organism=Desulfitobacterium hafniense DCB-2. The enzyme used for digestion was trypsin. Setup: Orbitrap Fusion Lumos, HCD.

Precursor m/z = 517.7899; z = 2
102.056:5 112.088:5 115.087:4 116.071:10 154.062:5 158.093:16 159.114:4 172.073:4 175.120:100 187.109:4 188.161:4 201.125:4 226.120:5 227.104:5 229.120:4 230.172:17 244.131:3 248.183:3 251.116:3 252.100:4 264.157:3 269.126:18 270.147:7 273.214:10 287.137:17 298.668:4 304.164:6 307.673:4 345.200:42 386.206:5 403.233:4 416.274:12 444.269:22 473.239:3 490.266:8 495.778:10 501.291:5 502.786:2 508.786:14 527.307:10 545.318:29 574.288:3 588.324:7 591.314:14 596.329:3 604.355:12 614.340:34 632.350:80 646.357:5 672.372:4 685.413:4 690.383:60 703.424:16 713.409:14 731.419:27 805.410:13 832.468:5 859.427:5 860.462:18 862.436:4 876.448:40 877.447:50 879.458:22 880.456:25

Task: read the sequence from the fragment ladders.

The neutral mass calculated from the precursor m/z 517.7899 and charge 2+ is 1033.565 Da.

Reading the y ions from the C-terminus, with water plus a proton (19.018) as the start:
y1 175.120: +156.102 = R
y2 304.164: +129.044 = E
y3 403.233: +99.069 = V
y4 490.266: +87.033 = S
y5 591.314: +101.048 = T
y6 690.383: +99.069 = V
Subtract the last y ion from the whole peptide (MH+): 344.19 = D with the terminal +229.16

The b series is read from the N-terminus and starts from a proton (1.007):
b1 345.200: +344.193 = D with the terminal +229.16
b2 444.269: +99.069 = V
b3 545.318: +101.049 = T
b4 632.350: +87.032 = S
b5 731.419: +99.069 = V
b6 860.462: +129.043 = E
From the final b ion to the whole peptide (MH+ minus water): 156.10 = R

The match is [+229.1629]-DVTSVER (calculated mass 1033.561 Da).

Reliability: confident, 99%
Peak identities:
175.120	y1
304.164	y2
403.233	y3
490.266	y4
591.314	y5
690.383	y6
345.200	b1
444.269	b2
545.318	b3
632.350	b4
731.419	b5
860.462	b6
158.093	y1-NH3
287.137	y2-NH3
386.206	y3-NH3
473.239	y4-NH3
574.288	y5-NH3
672.372	y6-H2O
527.307	b3-H2O
614.340	b4-H2O
713.409	b5-H2O
416.274	a2
604.355	a4
703.424	a5
832.468	a6
508.786	parent-H2O^2
159.114	int SV-CO
187.109	int SV
201.125	int VT
229.120	int VE
102.056	immonium E
112.088	immonium R-NH3
230.172	cleaved tag